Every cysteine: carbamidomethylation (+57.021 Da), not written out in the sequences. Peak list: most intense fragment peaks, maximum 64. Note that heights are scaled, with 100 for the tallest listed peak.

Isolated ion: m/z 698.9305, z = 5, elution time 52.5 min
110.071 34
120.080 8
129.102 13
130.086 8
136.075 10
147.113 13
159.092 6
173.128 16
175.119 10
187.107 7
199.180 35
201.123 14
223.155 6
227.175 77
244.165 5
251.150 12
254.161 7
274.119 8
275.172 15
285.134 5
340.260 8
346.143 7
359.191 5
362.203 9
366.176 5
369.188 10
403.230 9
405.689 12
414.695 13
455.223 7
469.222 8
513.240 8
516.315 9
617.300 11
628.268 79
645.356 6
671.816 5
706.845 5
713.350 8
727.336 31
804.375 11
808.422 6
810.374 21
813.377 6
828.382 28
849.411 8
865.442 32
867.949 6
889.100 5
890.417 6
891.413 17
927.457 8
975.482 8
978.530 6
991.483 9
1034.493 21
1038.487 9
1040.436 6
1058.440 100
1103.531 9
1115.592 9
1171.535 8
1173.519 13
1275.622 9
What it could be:
* RPDSGDVTVMDLHSGGVAHFHCHLGYELQGAK (99%)
Molecular formula: C150H228N46O47S2
Calculated monoisotopic mass: 3489.6306 Da
Precursor mass error: -4.2 ppm
Cleavages seen: 20 of 31
From protein: Seizure 6-like protein (SEZ6L, Q9BYH1)
Position in protein: 398-429
Protein's organism: Homo sapiens
Observed mass: 3489.616 Da
Order not shown by the fragments: R1-P2, S4-G5, M10-D11, L12-H13, S14-F20, G30-A31
Fragment assignments: immonium H = 110.071 | immonium F = 120.080 | y1-H2O = 129.102 | y1-NH3 = 130.086 | immonium Y = 136.075 | y1 = 147.113 | y2-NH3 = 201.123 | LH-CO internal = 223.155 | LH internal = 251.150 | b2 = 254.161 | y3 = 275.172 | HF internal = 285.134 | VMD internal = 346.143 | DLH internal = 366.176 | b3 = 369.188 | y4 = 403.230 | b8-H2O++ = 405.689 | b8++ = 414.695 | b9-H2O++ = 455.223 | b5 = 513.240 | y5 = 516.315 | b6 = 628.268 | y6 = 645.356 | y12++ = 706.845 | b7 = 727.336 | y7 = 808.422 | b8-H2O = 810.374 | b8 = 828.382 | y8 = 865.442 | b9 = 927.457 | y9 = 978.530 | y19++ = 1034.493 | y10 = 1115.592 | b11 = 1173.519 | y11 = 1275.622

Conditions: Biological source: Homo sapiens. Sample details: clinical group: histologically normal; time: adult; material: frontal cortex; extract: basic reversed-phase peptide fractionation; method: basic reversed-phase fractionation, LTQ Orbitrap Elite; fraction: 16. Protein cleavage by trypsin. Method used for fragmentation: HCD.